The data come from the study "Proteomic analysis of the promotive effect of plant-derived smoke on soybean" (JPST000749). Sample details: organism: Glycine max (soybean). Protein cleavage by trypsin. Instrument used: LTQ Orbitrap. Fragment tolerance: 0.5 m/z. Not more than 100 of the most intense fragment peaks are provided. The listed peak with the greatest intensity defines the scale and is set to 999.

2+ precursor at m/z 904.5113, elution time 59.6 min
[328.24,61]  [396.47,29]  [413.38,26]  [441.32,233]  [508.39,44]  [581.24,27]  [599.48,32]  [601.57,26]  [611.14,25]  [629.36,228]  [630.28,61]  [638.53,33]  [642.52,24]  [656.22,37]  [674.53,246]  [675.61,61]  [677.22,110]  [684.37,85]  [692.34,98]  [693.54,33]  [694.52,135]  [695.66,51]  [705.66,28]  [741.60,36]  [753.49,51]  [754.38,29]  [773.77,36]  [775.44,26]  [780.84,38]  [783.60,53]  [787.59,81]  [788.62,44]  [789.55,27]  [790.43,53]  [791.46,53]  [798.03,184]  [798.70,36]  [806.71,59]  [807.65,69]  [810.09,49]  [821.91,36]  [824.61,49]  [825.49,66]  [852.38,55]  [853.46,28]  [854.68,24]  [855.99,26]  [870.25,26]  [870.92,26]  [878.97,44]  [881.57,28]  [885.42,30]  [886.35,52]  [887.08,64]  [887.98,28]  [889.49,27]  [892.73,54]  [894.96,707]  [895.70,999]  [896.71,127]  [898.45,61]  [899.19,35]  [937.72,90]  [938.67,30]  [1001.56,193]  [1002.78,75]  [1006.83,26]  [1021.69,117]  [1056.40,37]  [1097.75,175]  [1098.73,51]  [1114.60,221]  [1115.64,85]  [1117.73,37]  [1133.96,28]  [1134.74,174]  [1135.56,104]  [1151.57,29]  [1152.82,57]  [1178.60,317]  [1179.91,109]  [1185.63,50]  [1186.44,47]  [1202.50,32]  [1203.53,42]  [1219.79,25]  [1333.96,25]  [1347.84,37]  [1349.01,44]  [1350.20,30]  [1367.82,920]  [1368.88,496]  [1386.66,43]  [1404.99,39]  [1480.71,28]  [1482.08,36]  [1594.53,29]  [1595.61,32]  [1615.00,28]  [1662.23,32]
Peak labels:
674.53: y6
787.59: y7 +L
1001.56: y9 +VD
1114.60: y10 +I
1367.82: y13 +PGV
684.37: y13++
798.03: y15++ +NL
328.24: b3 +NVN
441.32: b4 +L
694.52: b7 +PGV
807.65: b8 +I
1021.69: b10 +VD
1134.74: b11 +L
1097.75: y10-NH3
677.22: b7-NH3
790.43: b8-NH3
889.49: b9-NH3
1117.73: b11-NH3
413.38: a4
895.70: parent-H2O++
675.61: y6 13C
695.66: b7 13C
788.62: y7 13C
1098.73: y10-NH3 13C
1115.64: y10 13C
1135.56: b11 13C
1368.88: y13 13C
Sequence: NVNLPGVIVDLPTLTDK (confidence 99%)
Formula: C81H138N20O26; Theoretical neutral mass: 1807.0091 Da; Share of listed intensity explained: 55%; Bonds covered: 7 of 16; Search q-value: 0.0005